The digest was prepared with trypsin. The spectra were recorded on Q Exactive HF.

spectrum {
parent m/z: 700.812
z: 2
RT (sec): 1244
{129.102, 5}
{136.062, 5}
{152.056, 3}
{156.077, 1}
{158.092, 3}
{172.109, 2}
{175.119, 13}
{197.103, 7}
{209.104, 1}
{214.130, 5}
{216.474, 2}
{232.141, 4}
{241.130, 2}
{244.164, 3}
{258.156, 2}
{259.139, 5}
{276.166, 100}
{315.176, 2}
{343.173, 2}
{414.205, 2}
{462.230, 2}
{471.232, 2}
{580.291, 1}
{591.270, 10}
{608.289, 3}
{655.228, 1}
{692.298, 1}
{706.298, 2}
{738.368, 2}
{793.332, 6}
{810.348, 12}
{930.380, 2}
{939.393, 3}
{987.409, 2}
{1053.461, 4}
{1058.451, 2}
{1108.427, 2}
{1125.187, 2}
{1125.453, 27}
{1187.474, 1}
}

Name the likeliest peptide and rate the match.
GREAGHSDEADTR
Match confidence: 99%
Other possibilities: n/a

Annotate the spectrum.
y(1) 175.119
y(2) 276.166
y(4) 462.230
y(5) 591.270
y(6) 706.298
y(7) 793.332
y(8) 930.380
y(9) 987.409
y(10) 1058.451
y(11) 1187.474
b(2) 214.130
b(3) 343.173
b(4) 414.205
b(5) 471.232
b(6) 608.289
b(8) 810.348
b(9) 939.393
b(11) 1125.453
y(1)-NH3 158.092
y(2)-H2O 258.156
y(2)-NH3 259.139
b(2)-NH3 197.103
b(11)-NH3 1108.427
a(3) 315.176
a(6) 580.291
p-NH3++ 692.298

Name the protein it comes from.
Uncharacterized protein (Aud_005511, A0A8E0QQB1, Aspergillus udagawae), residues 44 to 56; number of other genes with the same peptide: 5.

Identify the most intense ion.
It is y(2) at m/z 276.166: the last 2 residues (TR), charge 1+.

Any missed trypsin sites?
1 (after R2).

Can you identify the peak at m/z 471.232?
m/z 471.232, ion b(5), the first 5 residues (GREAG), charge 1+.